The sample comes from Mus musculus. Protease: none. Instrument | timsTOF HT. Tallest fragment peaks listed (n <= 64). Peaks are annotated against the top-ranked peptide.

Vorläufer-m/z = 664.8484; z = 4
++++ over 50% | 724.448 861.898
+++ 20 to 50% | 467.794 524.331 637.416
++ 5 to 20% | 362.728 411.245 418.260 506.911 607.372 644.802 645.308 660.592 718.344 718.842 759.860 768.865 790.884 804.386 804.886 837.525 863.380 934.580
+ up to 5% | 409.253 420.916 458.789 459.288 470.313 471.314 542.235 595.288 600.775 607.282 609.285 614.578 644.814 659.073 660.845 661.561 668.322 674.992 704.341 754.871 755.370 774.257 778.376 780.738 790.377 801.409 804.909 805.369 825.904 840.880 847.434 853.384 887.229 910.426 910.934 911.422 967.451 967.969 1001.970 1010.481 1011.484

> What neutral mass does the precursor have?
Evaluating 4 × (m/z − 1.00728) gives 2655.364 Da.

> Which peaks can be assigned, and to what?
y3 +RHV at 411.25, y4 +L at 524.33, y5 +L at 637.42, y6 +S at 724.45, y6^2 at 362.73, y7 +L at 837.53, y8 +P at 934.58, y8^2 at 467.79, b11^2 at 609.29, b12^2 +A at 644.80, b13^2 +F at 718.34, b14^2 +T at 768.87, b15^2 +A at 804.39, b16^2 +D at 861.90, b17^2 +P at 910.43, b17^3 at 607.28, b19^2 +LS at 1010.48, b22^3 +LLR at 801.41, y8-18^2 at 458.79, y8-17^2 at 459.29, b11-17^2 at 600.78, b14-18^2 at 759.86, b16-17^2 at 853.38, b19-17^2 at 1001.97, parent-17^4 at 660.59, parent-17^4 isotope at 660.85, b13^2 isotope at 718.84, b15^2 isotope at 804.89, b17^2 isotope at 910.93

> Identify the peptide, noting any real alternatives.
1) GSENEMRRSVAAFTADPLSLLRHV (0.99)

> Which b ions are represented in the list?
b11, b12, b13, b14, b15, b16, b17, b19 and b22.